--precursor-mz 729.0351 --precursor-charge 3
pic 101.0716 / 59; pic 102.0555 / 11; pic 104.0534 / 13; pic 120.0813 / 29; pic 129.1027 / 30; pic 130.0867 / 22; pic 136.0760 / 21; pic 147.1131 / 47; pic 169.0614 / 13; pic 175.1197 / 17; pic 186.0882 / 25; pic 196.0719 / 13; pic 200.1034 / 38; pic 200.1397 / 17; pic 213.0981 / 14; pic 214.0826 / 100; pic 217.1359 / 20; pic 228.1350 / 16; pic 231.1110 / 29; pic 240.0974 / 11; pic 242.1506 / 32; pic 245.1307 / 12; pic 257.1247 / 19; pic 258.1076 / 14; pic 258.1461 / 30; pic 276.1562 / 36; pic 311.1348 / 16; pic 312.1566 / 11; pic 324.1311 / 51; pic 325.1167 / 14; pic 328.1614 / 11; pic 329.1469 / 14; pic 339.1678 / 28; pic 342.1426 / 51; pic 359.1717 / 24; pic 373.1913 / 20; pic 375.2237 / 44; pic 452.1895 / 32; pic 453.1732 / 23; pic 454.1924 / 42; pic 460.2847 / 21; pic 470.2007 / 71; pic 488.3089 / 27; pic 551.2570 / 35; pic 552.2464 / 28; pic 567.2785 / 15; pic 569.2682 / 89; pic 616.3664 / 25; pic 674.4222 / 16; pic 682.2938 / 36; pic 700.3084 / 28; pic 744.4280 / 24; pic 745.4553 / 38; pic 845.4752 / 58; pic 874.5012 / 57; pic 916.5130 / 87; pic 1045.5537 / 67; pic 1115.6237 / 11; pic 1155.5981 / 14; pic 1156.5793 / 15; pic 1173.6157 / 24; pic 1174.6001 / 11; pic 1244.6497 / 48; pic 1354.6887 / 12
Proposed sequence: [Formyl]-NAQQVMLQAQEATQQLVEK, 45%; else something else, 55%
Observed mass: 2184.083 Da
Peak labels:
pic 101.0716 / 59 = imm Q; pic 102.0555 / 11 = imm E; pic 104.0534 / 13 = imm M; pic 120.0813 / 29 = none; pic 129.1027 / 30 = y1-H2O; pic 130.0867 / 22 = y1-NH3; pic 136.0760 / 21 = none; pic 147.1131 / 47 = y1; pic 169.0614 / 13 = none; pic 175.1197 / 17 = none; pic 186.0882 / 25 = a2; pic 196.0719 / 13 = b2-H2O; pic 200.1034 / 38 = int. AQ; pic 200.1397 / 17 = int. QV-CO; pic 213.0981 / 14 = none; pic 214.0826 / 100 = b2; pic 217.1359 / 20 = int. ML-CO; pic 228.1350 / 16 = int. QV; pic 231.1110 / 29 = none; pic 240.0974 / 11 = int. QE-H2O; pic 242.1506 / 32 = int. LQ; pic 245.1307 / 12 = int. ML; pic 257.1247 / 19 = int. QQ; pic 258.1076 / 14 = int. QE; pic 258.1461 / 30 = y2-H2O; pic 276.1562 / 36 = y2; pic 311.1348 / 16 = int. AQE-H2O; pic 312.1566 / 11 = none; pic 324.1311 / 51 = b3-H2O; pic 325.1167 / 14 = b3-NH3; pic 328.1614 / 11 = int. AQQ; pic 329.1469 / 14 = int. AQE; pic 339.1678 / 28 = none; pic 342.1426 / 51 = b3; pic 359.1717 / 24 = none; pic 373.1913 / 20 = int. MLQ; pic 375.2237 / 44 = y3; pic 452.1895 / 32 = b4-H2O; pic 453.1732 / 23 = b4-NH3; pic 454.1924 / 42 = none; pic 460.2847 / 21 = none; pic 470.2007 / 71 = b4; pic 488.3089 / 27 = y4; pic 551.2570 / 35 = b5-H2O; pic 552.2464 / 28 = b5-NH3; pic 567.2785 / 15 = none; pic 569.2682 / 89 = b5; pic 616.3664 / 25 = y5; pic 674.4222 / 16 = none; pic 682.2938 / 36 = b6-H2O; pic 700.3084 / 28 = b6; pic 744.4280 / 24 = y6; pic 745.4553 / 38 = none; pic 845.4752 / 58 = y7; pic 874.5012 / 57 = none; pic 916.5130 / 87 = y8; pic 1045.5537 / 67 = y9; pic 1115.6237 / 11 = none; pic 1155.5981 / 14 = y10-H2O; pic 1156.5793 / 15 = y10-NH3; pic 1173.6157 / 24 = y10; pic 1174.6001 / 11 = none; pic 1244.6497 / 48 = y11; pic 1354.6887 / 12 = y12-H2O

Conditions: Sample species: Trypanosoma brucei. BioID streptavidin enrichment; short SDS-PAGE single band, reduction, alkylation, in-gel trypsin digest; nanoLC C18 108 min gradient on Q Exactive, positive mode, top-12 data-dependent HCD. The sample: material: cells; time: bloodstream form. Enzyme: trypsin. Acquisition was done on Q Exactive. Fragment m/z values are singly charged equivalents where a charge could be assigned, and as recorded otherwise.